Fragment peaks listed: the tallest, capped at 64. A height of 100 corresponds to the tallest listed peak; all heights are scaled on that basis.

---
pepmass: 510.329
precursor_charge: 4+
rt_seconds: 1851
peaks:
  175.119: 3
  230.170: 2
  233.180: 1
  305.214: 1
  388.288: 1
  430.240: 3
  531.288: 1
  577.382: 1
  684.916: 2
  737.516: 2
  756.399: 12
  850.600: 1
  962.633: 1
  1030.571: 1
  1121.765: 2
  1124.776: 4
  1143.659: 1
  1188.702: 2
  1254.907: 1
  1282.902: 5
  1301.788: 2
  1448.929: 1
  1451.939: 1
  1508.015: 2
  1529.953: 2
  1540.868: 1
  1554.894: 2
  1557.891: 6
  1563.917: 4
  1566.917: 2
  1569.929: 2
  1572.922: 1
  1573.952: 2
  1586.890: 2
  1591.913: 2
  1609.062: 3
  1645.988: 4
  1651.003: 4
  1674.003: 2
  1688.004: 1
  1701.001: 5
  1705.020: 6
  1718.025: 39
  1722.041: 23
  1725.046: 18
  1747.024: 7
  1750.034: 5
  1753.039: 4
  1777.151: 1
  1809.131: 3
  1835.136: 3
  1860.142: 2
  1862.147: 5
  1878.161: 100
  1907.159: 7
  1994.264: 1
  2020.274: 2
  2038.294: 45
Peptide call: (+304.21)-K(+304.21)IK(+304.21)PQTPASR
Match confidence: 90%
Competing matches: -
Modifications: a TMTpro tag on the N-terminus, a TMTpro tag on K1 and a TMTpro tag on K3
Molecular formula: C73[13C]21H163N19[15N]6O23
Matched intensity: 23%
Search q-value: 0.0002
Observed mass: 2037.287 Da
Stretches of unproven order: P4-Q5, P7-A8
Marked peaks:
  2038.29 precursor
  756.40 y_7
  1282.90 b_3
  175.12 y_1
  430.24 y_4
  1609.06 b_6
  1301.79 y_9
  1188.70 y_8
  737.52 b_1
  1508.02 b_5
  305.21 intact tag
  1777.15 b_8
  1254.91 a_3
  531.29 y_5
  850.60 b_2

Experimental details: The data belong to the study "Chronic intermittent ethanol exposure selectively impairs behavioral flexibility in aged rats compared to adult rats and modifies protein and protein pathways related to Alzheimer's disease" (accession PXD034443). The sample comes from Rattus norvegicus. Recorded for this sample: material: hippocampus; time: aged (70 weeks old at start); tmt mix: ethanol gavage and water gavage rats; fraction: 1. The peptides result from digestion with trypsin. The instrument used was Q Exactive HF.